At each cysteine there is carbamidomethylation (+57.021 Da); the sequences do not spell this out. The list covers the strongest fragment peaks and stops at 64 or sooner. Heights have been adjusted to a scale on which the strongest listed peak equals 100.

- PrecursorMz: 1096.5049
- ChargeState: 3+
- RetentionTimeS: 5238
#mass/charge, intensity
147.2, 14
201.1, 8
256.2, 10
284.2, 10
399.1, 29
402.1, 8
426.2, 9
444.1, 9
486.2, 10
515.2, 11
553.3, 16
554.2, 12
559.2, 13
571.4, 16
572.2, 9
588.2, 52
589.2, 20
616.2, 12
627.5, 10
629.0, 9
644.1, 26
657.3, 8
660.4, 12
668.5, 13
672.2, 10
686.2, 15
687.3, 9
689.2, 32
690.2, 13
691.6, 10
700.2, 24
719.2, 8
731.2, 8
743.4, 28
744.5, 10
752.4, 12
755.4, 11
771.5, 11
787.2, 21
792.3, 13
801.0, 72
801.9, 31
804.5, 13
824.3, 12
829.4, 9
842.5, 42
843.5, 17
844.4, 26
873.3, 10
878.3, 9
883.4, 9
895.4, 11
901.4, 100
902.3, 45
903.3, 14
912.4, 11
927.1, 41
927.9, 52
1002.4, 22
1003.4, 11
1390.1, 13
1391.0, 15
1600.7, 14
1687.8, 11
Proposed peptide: LGSEKEVVCPWDSLSPGDSSQQPDTPNTEK
Probability correct: 90%
Runners-up: none
Mods: only the fixed ones
Calculated mass: 3286.4936 Da
Error: -0.2 ppm
Matched intensity: 53%
Cleavages seen: 11 of 29
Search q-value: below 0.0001
Residues the ladder does not order: L1-K5, P10-P16, G17-Q22, P26-E29
Matched peaks: y8 901.4 | y15(2+) or b14(2+) 801.0 | y5 588.2 | y8 13C 902.3 | b8 842.5 | y6 689.2 | b7 743.4 | y16(2+) or b15(2+) 844.4 | b6 644.1 | b9 1002.4 | y5 13C 589.2 | b8 13C 843.5 | y1 147.2 | y15 or b14 1600.7 | y6 13C 690.2 | b26-18(2+) 1390.1 | y7 804.5 | y14(2+) 752.4 | b8-18 824.3 | b5 515.2 | b15 or y16 1687.8 | b9 13C 1003.4 | b17-18(2+) 912.4 | y6-17 672.2 | y8-18 883.4

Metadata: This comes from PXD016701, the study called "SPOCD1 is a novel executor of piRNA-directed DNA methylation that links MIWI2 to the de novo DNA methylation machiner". This sample is of Mus musculus origin. Sample details: material: foetal testis; time: embryonic day 16.5; genotype: Spocd1 HA-tagged (Spocd1HA/+); treatment: benzonase; extract: anti-HA immunoprecipitation. The proteins had been digested by trypsin. The instrument was Orbitrap Fusion Lumos, and the fragmentation method was HCD. The fragment scans are low resolution (about ±0.5 m/z).